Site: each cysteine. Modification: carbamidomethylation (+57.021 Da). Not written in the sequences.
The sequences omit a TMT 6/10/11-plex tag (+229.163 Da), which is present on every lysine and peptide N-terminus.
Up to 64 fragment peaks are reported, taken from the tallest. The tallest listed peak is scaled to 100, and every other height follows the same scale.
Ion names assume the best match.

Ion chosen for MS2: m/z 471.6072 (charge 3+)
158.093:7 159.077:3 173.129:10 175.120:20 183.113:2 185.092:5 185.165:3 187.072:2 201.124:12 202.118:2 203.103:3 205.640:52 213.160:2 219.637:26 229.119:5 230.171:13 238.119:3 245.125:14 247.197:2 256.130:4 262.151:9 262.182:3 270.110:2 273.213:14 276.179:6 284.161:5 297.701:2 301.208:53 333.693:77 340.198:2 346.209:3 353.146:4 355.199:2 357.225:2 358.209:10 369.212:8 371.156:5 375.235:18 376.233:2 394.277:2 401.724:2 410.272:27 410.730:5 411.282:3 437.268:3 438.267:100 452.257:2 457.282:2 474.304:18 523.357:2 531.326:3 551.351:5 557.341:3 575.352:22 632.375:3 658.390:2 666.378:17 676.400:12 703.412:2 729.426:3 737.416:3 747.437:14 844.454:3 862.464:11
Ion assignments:
mz,ion
175.120,y1 +R
262.151,y2 +S
375.235,y3 +L
474.304,y4 +V
575.352,y5 +T
676.400,y6 +T
747.437,y7 +A
862.464,y8 +D
301.208,b1 +A
438.267,b2 +H
219.637,b2 2+
551.351,b3 +L
276.179,b3 2+
666.378,b4 +D
333.693,b4 2+
737.416,b5 +A
369.212,b5 2+
158.093,y1-NH3
245.125,y2-NH3
357.225,y3-H2O
358.209,y3-NH3
457.282,y4-NH3
557.341,y5-H2O
658.390,y6-H2O
729.426,y7-H2O
844.454,y8-H2O
410.730,b6-H2O 2+
273.213,a1
410.272,a2
523.357,a3
159.077,int(DA-CO)
173.129,int(TV-CO)
183.113,int(TV-H2O)
185.092,int(TT-H2O)
185.165,int(VL-CO)
187.072,int(DA)
201.124,int(TV)
203.103,int(TT)
213.160,int(VL)
229.119,int(LD)
230.171,cleaved tag
Proposed peptide: AHLDATTVLSR [secure, 99%]
Formula: C58[13C]4H106N17[15N]O19; Monoisotopic mass: 1411.7986 Da; Precursor error: +0.8 ppm; Share of listed intensity explained: 83%; Backbone bonds with an ion: 10 of 10; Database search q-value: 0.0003; Protein match: ATP synthase F(1) complex catalytic subunit beta, mitochondrial (Atp5f1b, P56480); Location: 377-387; Species: Mus musculus; Peptide ends: one end was not made by the enzyme; Order not fixed by the main ion series: none

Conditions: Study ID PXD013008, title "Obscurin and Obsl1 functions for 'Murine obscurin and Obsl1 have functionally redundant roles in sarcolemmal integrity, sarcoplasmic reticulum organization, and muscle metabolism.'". Sample from Mus musculus. Sample details: run type: fraction series; material: soleus muscle. Digested with trypsin. Fragmentation by HCD; spectra measured on LTQ Orbitrap Elite.